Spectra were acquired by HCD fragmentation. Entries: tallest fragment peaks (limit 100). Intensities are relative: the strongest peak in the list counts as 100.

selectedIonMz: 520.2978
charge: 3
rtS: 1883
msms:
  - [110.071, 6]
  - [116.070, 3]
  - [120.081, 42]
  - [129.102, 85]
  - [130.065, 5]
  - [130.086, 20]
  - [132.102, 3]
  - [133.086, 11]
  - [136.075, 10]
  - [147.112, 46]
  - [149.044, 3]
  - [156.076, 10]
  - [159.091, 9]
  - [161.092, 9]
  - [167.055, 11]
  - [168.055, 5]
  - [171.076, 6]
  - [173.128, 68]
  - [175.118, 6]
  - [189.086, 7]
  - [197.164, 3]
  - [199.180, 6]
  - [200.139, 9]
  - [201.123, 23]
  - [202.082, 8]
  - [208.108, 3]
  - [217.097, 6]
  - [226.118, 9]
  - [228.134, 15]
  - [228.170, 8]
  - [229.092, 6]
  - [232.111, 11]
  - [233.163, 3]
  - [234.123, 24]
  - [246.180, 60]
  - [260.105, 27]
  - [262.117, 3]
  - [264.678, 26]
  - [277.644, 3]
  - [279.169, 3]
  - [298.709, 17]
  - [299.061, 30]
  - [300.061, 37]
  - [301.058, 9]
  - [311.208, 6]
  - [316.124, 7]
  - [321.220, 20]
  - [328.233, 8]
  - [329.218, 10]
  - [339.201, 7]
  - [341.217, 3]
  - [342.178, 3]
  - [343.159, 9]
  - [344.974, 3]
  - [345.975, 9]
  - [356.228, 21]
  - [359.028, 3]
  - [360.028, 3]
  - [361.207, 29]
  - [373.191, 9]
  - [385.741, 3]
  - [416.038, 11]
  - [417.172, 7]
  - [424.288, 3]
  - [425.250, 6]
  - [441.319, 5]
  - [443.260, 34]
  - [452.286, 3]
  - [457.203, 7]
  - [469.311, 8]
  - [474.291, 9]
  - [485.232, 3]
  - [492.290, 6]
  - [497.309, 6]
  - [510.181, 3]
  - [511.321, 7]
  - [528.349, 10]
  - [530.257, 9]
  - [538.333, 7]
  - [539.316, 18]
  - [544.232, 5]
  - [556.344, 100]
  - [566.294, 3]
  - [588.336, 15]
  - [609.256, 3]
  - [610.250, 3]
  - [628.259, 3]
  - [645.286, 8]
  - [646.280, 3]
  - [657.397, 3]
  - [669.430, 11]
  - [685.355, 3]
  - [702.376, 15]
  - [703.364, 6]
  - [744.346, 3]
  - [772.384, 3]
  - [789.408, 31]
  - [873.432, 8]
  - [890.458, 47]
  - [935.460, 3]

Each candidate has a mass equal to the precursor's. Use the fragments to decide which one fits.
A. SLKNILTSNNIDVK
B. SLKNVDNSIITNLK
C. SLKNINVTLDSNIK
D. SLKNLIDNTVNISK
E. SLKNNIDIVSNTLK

Final answer: A, SLKNILTSNNIDVK.

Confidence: 99%
Fragment annotation:
m/z 556.344: b5
m/z 129.102: y1-H2O
m/z 173.128: a2
m/z 246.180: y2
m/z 890.458: y8
m/z 147.112: y1
m/z 443.260: b4
m/z 789.408: y7
m/z 361.207: y3
m/z 201.123: b2
m/z 356.228: int. LKN
m/z 130.086: y1-NH3
m/z 539.316: b5-NH3
m/z 702.376: y6
m/z 588.336: y5
m/z 228.134: int. NI
m/z 669.430: b6
m/z 329.218: b3
m/z 528.349: a5
m/z 343.159: int. NID
m/z 474.291: y4
m/z 200.139: int. NI-CO
m/z 161.092: int. TS-CO
m/z 873.432: y8-NH3
m/z 202.082: int. SN
m/z 228.170: y2-H2O
m/z 469.311: int. LKNI
m/z 189.086: int. TS
m/z 457.203: int. NNID
m/z 417.172: int. TSNN
m/z 538.333: b5-H2O
m/z 316.124: int. SNN
m/z 229.092: int. NN
m/z 171.076: int. TS-H2O
m/z 425.250: b4-H2O
m/z 311.208: b3-H2O
m/z 685.355: y6-NH3
m/z 385.741: b7^2
m/z 342.178: int. NNI
m/z 341.217: int. NIL
m/z 772.384: y7-NH3